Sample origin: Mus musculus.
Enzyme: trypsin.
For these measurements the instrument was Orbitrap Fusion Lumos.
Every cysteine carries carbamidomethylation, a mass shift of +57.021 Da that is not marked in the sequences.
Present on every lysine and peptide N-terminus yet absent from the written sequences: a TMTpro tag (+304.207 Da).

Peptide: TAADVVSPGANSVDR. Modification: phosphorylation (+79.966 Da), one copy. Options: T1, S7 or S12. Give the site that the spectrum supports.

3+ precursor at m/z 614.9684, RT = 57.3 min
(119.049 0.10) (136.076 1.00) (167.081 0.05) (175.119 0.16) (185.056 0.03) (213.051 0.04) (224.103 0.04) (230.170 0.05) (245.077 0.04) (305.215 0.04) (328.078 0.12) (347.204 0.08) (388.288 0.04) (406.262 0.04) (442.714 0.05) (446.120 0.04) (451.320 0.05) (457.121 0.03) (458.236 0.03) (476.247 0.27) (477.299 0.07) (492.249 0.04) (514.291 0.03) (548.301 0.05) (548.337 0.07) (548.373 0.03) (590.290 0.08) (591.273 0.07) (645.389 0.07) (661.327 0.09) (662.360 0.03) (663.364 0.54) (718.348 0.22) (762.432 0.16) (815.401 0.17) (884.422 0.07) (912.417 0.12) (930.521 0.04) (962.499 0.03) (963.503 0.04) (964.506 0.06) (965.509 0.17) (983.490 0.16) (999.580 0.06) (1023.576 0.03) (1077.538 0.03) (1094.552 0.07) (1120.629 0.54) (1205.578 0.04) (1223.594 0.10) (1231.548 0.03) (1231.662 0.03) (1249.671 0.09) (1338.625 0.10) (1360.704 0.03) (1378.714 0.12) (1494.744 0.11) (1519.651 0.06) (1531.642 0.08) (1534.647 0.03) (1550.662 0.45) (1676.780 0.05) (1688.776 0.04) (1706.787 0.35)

Take y4 at 476.247, y7 at 718.348 and y8 at 815.401: this evidence fits S7 and not S12. Modification at S7 explains b3 at 548.337, b4 at 663.364 and b5 at 762.432; modification at T1 does not. Modified at S7: TAADVVS[Phospho]PGANSVDR.

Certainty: 99%
Fragment ions:
ion	m/z
y1	175.119
y4	476.247
y5	590.290
y6	661.327
y7	718.348
y8	815.401
b1	406.262
b2	477.299
b3	548.337
b4	663.364
b5	762.432
y4-H2O	458.236
y9-H3PO4	884.422
y9-H3PO4++	442.714
y10-H3PO4	983.490
y10-H3PO4++	492.249
b7-H3PO4	930.521
tag ion	305.215